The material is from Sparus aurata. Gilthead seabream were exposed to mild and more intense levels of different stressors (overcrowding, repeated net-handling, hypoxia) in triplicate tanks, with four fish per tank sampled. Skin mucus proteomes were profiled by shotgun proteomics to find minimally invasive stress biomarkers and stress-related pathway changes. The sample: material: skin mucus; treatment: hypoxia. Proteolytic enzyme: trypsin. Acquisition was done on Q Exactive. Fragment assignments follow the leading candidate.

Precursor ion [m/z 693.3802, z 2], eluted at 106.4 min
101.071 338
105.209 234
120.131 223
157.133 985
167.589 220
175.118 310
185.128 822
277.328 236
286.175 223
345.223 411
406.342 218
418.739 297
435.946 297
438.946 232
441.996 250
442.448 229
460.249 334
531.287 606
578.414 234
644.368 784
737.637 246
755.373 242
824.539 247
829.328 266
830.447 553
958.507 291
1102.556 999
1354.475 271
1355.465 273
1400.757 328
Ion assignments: 175.118 (y1 +R), 345.223 (y3 +AV), 460.249 (y4 +D), 531.287 (y5 +A), 644.368 (y6 +L), 830.447 (y7 +W), 958.507 (y8 +Q), 1102.556 (y10 +SG), 185.128 (b2 +AL), 157.133 (a2), 101.071 (imm. Q)
Best match: ALVSGQWLADAVR
Reliability: secure, 99%
PTMs: none
Calculated mass: 1384.7463 Da
Error: -0.3 ppm
Share of listed intensity explained: 57%
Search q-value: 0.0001
Species: Sparus aurata
Observed mass: 1384.746 Da
Stretches of unproven order: A1-L2, S4-G5, A11-V12